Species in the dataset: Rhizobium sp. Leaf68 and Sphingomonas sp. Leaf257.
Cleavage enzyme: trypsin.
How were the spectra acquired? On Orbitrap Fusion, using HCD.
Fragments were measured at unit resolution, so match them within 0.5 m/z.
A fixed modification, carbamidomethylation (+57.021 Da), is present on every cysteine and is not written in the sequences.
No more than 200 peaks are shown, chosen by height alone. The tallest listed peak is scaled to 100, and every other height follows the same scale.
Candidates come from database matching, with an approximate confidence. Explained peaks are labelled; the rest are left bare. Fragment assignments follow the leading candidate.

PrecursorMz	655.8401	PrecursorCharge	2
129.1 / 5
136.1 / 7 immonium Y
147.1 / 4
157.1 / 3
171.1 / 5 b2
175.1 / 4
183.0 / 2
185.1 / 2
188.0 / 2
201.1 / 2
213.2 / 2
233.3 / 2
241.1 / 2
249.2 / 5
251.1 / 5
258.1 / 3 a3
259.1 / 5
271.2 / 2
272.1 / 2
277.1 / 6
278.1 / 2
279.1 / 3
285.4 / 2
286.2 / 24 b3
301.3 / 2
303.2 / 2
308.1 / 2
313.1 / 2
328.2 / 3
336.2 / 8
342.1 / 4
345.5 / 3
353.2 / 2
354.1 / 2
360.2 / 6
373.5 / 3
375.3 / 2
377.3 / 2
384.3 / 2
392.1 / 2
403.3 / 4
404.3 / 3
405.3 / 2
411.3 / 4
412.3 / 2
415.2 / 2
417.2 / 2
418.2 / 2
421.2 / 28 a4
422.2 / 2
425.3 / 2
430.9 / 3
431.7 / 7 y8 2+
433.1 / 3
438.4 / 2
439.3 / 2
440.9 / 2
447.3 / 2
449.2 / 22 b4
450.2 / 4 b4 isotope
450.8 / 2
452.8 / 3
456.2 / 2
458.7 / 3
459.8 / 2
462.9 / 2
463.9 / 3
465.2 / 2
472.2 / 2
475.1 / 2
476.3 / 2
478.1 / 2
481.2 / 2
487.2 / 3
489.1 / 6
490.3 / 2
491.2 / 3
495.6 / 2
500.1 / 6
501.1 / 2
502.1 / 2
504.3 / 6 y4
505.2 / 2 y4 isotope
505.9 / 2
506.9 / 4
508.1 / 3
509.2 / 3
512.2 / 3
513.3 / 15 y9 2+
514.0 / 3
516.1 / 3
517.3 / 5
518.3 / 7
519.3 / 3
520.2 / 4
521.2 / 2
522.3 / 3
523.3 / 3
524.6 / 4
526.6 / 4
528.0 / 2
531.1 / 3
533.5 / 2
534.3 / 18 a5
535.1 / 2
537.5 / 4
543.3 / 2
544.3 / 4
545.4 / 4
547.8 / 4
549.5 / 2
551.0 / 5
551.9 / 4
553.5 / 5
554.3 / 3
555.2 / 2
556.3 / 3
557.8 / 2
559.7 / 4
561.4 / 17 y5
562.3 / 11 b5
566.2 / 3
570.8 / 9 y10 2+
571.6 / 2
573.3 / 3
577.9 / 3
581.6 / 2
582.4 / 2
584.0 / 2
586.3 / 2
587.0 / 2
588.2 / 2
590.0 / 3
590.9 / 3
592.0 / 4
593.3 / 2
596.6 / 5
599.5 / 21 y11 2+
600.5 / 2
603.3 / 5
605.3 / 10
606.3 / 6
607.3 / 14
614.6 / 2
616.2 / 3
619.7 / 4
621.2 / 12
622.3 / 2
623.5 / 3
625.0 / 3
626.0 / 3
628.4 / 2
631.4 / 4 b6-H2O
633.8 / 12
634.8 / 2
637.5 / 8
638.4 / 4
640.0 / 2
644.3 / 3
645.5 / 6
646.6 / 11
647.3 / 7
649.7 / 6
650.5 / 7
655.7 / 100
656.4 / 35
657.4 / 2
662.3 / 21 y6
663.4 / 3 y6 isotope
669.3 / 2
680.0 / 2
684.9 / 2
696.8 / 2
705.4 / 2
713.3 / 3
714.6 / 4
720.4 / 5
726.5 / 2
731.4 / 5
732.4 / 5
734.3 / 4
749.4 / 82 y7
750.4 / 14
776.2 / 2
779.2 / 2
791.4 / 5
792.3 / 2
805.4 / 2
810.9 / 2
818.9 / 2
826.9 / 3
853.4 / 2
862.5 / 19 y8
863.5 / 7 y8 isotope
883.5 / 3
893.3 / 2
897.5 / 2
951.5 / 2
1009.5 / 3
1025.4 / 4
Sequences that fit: {"IGDYISTGSNRK": 0.99}
Mods: none | Elemental formula: C55H91N17O20 | From protein: TonB-dependent receptor (N4G62_12820, A0ABU5LSJ4) | Neutral mass: 1309.666 Da | Order not shown by the fragments: S9-K12